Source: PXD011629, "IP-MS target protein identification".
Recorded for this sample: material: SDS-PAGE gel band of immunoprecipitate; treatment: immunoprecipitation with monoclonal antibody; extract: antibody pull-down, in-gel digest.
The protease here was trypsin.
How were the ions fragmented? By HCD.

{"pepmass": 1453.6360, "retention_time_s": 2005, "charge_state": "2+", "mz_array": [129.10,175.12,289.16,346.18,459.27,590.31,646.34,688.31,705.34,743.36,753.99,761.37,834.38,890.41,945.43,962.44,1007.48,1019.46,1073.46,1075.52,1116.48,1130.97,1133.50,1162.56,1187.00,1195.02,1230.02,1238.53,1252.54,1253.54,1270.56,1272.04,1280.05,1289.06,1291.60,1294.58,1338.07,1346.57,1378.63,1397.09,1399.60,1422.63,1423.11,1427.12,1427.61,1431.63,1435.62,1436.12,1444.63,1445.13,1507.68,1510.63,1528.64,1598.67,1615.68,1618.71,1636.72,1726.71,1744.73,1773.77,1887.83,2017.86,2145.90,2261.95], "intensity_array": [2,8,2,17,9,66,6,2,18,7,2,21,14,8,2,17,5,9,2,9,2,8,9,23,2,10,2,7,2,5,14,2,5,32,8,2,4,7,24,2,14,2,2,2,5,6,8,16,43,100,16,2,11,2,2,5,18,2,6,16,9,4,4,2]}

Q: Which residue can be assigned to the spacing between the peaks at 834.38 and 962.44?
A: They sit 128.06 apart, and that matches glutamine (Q) (residue mass 128.06).

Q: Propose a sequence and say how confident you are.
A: LTDTSKDEENHEESESLQEDMLGNR, firm

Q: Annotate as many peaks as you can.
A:
175.12: y1+
289.16: y2+
346.18: y3+
459.27: y4+
590.31: y5+
646.34: b6+
688.31: y6-NH3+
705.34: y6+
743.36: b7-H2O+
761.37: b7+
834.38: y7+
890.41: b8+
962.44: y8+
1019.46: b9+
1073.46: y18++
1075.52: y9+
1116.48: b10-NH3+
1130.97: y19++
1133.50: b10+
1162.56: y10+
1195.02: y20++
1230.02: y21-NH3++
1238.53: y21++
1252.54: b11-H2O+
1253.54: b11-NH3+
1270.56: b11+
1272.04: b22-H2O++
1280.05: y22-H2O++
1289.06: y22++
1291.60: y11+
1338.07: y23-NH3++
1346.57: y23++
1378.63: y12+
1397.09: y24++
1399.60: b12+
1444.63: parent-H2O++
1445.13: parent-NH3++
1507.68: y13+
1510.63: b13-H2O+
1528.64: b13+
1615.68: b14+
1618.71: y14-H2O+
1636.72: y14+
1726.71: b15-H2O+
1744.73: b15+
1773.77: y15+
1887.83: y16+
2145.90: y18+

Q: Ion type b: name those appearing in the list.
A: b6, b7, b8, b9, b10, b11, b12, b13, b14 and b15.